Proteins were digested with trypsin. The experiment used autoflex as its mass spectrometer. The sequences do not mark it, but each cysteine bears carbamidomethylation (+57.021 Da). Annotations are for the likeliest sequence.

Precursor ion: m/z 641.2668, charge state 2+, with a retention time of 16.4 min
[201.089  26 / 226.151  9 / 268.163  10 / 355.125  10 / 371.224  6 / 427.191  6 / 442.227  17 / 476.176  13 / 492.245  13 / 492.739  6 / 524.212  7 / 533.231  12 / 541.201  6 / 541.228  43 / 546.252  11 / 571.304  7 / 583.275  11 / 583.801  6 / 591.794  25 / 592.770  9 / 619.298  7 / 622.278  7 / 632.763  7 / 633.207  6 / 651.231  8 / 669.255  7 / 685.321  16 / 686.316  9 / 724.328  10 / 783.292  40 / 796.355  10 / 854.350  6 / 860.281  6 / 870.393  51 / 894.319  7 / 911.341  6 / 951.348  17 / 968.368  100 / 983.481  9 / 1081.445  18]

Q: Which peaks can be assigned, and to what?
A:
y5 669.255
y6 +N 783.292
y7 +Q 911.341
y8 +G 968.368
y9 +L 1081.445
y9(2+) 541.228
b2 +EA 201.089
y4-H3PO4 442.227
y5-H2O 651.231
y6-H3PO4 685.321
y7-NH3 894.319
y8-H3PO4 870.393
y8-NH3 951.348
y8-NH3(2+) 476.176
y9-H3PO4 983.481
y9-H3PO4(2+) 492.245
b7-H2O 724.328
b8-NH3 854.350
precursor-NH3(2+) 632.763

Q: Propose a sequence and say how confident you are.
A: EALGQNEES[+79.9663]PK (near certain, 99%)

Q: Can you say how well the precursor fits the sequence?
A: Error -7.4 ppm vs. calculated m/z 641.2716.

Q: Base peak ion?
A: The peak at m/z 968.368 is assigned to y8, which represents the last 8 residues (GQNEESPK), charge 1+.